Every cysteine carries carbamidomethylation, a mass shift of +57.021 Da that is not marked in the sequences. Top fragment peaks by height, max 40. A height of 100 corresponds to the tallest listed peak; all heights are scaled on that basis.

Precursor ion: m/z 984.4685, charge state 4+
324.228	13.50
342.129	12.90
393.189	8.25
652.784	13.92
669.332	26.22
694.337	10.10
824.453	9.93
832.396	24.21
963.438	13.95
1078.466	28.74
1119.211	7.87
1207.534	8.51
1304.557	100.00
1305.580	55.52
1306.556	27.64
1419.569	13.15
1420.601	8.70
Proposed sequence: SDANPILLIDENEVTAGHAASIGQVDPEDMYYLMSR [90%]
Error: +1.2 ppm
Explained intensity: 72%
Bond coverage: 8 of 35
Source protein: Fe-S cluster assembly protein SufD (sufD, A0AAX1K0Z8)
Neutral mass: 3933.845 Da
Order taken from the database: S1-L8, I9-V25, P27-E28, Y32-L33, M34-R36
Assigned peaks:
324.228	13.50 int(PIL)
342.129	12.90 int(DPE)
393.189	8.25 y3
652.784	13.92 y10(2+)
669.332	26.22 y5
694.337	10.10 b7-NH3
824.453	9.93 b8
832.396	24.21 y6
963.438	13.95 y7
1078.466	28.74 y8
1119.211	7.87 ?
1207.534	8.51 ?
1304.557	100.00 y10
1305.580	55.52 ?
1306.556	27.64 ?
1419.569	13.15 y11
1420.601	8.70 ?

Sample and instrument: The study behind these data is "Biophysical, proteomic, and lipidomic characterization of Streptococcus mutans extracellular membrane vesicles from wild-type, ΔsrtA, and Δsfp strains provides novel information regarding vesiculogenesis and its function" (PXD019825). The sample originates from Streptococcus mutans serotype C. Recorded for this sample: material: cytoplasmic membrane; medium: Terleckyj defined medium; genotype: sfp deletion. The sample was digested using trypsin. Note that the instrument was Q Exactive HF.